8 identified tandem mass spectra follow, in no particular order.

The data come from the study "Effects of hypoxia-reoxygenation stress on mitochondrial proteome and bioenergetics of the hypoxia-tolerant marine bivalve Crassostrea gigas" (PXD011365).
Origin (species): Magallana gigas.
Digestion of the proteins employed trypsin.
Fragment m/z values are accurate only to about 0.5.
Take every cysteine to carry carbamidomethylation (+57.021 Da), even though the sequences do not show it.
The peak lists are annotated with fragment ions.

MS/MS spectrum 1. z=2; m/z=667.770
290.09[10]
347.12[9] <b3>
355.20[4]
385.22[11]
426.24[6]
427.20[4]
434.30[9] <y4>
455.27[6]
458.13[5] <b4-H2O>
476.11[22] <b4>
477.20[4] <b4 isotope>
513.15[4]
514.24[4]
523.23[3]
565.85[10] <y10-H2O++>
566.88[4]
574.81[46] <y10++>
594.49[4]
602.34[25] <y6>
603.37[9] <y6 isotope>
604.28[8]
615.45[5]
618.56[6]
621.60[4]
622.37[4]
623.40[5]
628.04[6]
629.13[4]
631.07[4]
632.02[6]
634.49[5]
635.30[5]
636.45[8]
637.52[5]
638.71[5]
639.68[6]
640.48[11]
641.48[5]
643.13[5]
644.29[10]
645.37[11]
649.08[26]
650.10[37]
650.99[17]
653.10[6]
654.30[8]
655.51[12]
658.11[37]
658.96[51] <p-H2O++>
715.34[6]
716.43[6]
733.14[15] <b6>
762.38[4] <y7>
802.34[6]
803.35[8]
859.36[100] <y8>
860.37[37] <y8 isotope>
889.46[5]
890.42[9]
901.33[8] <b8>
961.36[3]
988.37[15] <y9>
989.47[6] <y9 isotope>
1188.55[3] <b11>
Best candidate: GECEPCPAGTEK
Probability correct: 99%
Precursor neutral mass: 1333.525 Da

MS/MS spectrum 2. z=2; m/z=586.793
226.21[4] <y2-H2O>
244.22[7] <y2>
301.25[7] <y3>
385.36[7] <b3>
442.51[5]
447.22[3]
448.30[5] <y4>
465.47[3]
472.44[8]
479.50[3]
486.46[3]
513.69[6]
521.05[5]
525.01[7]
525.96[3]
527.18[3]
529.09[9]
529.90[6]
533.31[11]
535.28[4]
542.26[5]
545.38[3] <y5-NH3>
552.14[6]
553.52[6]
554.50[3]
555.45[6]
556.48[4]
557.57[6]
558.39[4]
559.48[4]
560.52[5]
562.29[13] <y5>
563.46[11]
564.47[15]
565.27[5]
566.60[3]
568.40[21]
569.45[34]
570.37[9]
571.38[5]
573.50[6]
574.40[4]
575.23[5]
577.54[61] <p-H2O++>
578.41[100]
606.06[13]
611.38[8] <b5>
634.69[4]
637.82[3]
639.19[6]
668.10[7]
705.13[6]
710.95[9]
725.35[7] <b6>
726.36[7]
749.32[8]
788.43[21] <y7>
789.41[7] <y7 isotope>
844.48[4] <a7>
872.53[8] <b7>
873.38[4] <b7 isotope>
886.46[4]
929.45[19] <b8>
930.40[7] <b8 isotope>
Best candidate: NNRPENFGPK
Probability correct: 99%
Precursor neutral mass: 1171.571 Da

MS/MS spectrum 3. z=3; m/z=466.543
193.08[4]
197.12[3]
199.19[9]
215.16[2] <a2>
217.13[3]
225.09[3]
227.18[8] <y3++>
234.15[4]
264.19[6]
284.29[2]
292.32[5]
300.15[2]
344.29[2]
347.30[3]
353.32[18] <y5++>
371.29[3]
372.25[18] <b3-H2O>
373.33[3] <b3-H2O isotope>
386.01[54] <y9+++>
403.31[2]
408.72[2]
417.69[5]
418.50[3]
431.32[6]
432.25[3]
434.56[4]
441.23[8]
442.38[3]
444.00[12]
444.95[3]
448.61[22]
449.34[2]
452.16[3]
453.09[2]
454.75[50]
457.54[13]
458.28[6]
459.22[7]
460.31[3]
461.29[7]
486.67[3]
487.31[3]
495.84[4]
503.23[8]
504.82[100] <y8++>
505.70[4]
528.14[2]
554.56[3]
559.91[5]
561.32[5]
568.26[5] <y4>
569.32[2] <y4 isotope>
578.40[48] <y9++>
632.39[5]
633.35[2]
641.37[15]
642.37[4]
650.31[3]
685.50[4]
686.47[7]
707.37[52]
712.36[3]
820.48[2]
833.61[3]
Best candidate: EIFSSEHDMFR
Probability correct: 99%
Precursor neutral mass: 1396.607 Da

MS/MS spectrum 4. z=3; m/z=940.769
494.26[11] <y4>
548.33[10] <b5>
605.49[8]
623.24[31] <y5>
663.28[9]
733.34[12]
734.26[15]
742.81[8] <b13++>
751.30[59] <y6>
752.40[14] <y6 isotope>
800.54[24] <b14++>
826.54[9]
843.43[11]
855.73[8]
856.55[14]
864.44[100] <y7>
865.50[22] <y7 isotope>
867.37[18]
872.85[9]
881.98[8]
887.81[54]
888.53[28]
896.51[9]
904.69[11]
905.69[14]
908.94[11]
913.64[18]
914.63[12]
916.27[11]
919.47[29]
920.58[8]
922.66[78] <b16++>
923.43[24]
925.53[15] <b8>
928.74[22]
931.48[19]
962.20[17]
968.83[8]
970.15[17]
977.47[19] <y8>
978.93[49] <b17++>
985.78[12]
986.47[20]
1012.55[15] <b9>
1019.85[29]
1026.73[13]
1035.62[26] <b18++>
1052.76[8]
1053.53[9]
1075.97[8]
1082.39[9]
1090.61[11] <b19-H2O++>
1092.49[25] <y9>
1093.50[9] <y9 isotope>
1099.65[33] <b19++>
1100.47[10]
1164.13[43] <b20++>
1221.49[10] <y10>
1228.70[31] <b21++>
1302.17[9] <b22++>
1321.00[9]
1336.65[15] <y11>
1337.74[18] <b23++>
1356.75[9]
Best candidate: VPTHIVDYSSQEQDEDILQEEM[Oxidation]AK
Probability correct: 99%
Precursor neutral mass: 2819.285 Da

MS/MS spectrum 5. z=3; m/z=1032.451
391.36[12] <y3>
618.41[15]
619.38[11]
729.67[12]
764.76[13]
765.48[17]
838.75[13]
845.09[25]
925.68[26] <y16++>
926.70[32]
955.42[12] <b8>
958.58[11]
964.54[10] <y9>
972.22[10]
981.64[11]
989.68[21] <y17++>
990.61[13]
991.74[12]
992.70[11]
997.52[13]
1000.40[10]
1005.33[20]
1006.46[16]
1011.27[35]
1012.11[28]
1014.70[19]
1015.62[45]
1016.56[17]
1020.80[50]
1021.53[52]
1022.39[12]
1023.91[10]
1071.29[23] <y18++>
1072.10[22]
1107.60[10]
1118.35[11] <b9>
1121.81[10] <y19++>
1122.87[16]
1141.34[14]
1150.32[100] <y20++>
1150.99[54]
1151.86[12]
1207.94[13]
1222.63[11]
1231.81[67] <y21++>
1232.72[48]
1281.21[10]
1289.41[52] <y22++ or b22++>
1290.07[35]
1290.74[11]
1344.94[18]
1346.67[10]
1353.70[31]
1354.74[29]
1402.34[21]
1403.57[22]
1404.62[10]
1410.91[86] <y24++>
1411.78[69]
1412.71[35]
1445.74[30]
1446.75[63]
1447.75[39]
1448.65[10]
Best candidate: M[Oxidation]QNEDYGTYQCFATNEYGTSLSKPFK
Probability correct: 90%
Precursor neutral mass: 3094.331 Da

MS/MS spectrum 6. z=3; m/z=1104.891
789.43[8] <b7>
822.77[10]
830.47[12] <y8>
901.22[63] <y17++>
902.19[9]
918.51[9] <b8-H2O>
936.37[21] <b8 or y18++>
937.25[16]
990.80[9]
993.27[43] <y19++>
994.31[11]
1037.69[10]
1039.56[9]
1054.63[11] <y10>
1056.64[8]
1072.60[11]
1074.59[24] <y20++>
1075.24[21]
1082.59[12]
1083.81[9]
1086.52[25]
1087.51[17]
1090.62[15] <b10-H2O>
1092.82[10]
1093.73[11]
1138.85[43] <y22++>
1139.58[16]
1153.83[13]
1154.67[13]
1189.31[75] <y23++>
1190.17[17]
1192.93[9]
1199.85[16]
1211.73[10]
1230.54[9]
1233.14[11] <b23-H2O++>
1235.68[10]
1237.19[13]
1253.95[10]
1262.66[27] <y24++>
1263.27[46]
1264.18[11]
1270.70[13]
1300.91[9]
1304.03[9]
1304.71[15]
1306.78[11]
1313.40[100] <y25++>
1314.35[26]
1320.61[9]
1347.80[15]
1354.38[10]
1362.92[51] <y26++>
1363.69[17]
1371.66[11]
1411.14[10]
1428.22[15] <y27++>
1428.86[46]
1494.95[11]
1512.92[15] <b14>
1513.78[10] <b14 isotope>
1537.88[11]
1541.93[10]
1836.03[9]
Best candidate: SEQLMVTFTAGYIAGVFCAIVSHPADTIVSK
Probability correct: 90%
Precursor neutral mass: 3311.651 Da

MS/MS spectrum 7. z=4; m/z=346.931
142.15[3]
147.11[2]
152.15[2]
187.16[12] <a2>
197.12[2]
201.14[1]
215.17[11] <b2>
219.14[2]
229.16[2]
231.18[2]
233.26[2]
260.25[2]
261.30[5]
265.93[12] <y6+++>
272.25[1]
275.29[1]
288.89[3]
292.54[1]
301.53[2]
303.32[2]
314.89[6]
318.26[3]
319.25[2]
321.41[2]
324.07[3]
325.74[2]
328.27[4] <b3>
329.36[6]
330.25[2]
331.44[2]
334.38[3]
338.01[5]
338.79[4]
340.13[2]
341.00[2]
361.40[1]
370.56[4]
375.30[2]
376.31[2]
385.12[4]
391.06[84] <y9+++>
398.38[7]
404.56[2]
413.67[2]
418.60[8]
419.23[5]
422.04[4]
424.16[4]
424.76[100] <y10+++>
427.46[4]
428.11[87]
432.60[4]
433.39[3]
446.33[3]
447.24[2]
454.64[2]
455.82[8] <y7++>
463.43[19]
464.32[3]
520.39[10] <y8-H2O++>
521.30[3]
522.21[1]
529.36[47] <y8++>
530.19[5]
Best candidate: LTLFDHHCITK
Probability correct: 99%
Precursor neutral mass: 1383.695 Da

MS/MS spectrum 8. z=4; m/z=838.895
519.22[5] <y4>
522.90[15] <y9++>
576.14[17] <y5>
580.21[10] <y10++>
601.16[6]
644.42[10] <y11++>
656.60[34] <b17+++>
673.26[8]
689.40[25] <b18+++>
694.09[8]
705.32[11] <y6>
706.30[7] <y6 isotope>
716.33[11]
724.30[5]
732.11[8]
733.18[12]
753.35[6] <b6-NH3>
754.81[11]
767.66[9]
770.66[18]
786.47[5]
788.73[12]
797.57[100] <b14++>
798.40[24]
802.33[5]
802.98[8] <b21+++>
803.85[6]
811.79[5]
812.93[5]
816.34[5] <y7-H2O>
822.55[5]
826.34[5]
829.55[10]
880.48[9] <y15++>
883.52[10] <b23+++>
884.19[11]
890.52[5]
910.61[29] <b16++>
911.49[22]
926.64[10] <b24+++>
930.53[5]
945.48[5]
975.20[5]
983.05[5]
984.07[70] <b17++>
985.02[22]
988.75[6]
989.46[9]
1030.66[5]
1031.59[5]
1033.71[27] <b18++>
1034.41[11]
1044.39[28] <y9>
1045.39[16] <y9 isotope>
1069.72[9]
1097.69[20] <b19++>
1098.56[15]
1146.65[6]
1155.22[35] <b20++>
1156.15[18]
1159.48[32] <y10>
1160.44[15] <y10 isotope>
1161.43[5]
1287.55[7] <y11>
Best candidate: EIFHNEGIHSTSIQPEFVQDPLEEGEENK
Probability correct: 99%
Precursor neutral mass: 3351.551 Da